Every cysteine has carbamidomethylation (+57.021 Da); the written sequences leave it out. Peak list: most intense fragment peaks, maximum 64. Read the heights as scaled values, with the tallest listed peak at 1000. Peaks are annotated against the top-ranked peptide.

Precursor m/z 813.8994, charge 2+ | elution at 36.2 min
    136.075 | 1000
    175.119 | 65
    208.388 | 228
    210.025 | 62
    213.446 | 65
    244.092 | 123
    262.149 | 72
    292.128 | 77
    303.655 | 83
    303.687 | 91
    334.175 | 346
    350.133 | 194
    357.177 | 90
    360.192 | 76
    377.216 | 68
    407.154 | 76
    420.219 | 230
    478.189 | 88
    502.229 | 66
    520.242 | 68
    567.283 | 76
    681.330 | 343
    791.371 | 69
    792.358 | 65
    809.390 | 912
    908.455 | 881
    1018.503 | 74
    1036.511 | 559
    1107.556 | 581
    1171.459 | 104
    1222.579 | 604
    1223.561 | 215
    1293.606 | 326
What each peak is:
mz,ion
136.075,immonium Y
809.390,y7
908.455,y8
1222.579,y11
1107.556,y10
1036.511,y9
334.175,b3
681.330,y6
1293.606,y12
420.219,y4
350.133,internal-YAD
292.128,internal-GYA
407.154,internal-GYAD
567.283,y5
1018.503,y9-H2O
262.149,y2
791.371,y7-H2O
520.242,b5
502.229,b5-H2O
175.119,y1
792.358,y7-NH3
Top hit: LGYADAQVQNFGTSR
Confidence in the match: 99%
PTMs: none
Chemical formula: C70H107N21O24
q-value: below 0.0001
Observed mass: 1625.784 Da

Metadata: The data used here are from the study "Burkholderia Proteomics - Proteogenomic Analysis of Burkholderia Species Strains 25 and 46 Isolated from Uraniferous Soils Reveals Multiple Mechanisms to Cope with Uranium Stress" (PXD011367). The material is from Burkholderia sp. H5.7(2011). Sample details: strain: SRS-46; genome: SAMN08567954; material: cells; treatment: untreated (no uranium); dose: 0 µM uranium; time: 1 day; medium: 4 M medium with 0.04% yeast extract. The peptides result from digestion with trypsin. Mass spectrometer: Q Exactive.